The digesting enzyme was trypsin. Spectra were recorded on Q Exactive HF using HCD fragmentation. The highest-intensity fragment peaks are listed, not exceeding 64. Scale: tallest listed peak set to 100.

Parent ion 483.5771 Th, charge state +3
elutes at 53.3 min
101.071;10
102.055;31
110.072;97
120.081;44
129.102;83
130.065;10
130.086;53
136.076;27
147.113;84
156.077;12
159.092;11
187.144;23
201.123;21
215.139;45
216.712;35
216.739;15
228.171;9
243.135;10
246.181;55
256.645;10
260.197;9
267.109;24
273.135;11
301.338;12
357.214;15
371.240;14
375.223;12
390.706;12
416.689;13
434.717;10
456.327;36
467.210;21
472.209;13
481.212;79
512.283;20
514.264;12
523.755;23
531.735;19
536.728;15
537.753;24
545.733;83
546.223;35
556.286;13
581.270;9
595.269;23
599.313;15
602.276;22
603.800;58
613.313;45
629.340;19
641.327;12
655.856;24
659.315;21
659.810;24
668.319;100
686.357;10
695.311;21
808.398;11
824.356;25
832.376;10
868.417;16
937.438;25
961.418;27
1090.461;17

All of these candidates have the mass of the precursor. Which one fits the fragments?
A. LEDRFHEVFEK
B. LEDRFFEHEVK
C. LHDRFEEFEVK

Best fit: B
Matched ions (b and y): 5 for A, 14 for B and 6 for C.

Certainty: very strong, 99%
Annotated peaks: 102.055: immonium E; 110.072: immonium H; 120.081: immonium F; 129.102: y1-H2O; 130.086: y1-NH3; 147.113: y1; 215.139: a2; 228.171: y2-H2O; 243.135: b2; 246.181: y2; 256.645: y4²⁺; 267.109: int(EH); 357.214: y3-H2O; 375.223: y3; 512.283: y4; 514.264: b4; 537.753: b8²⁺; 602.276: b9²⁺; 603.800: y9²⁺; 641.327: y5; 659.315: y10-H2O²⁺; 659.810: y10-NH3²⁺; 668.319: y10²⁺; 808.398: b6; 937.438: b7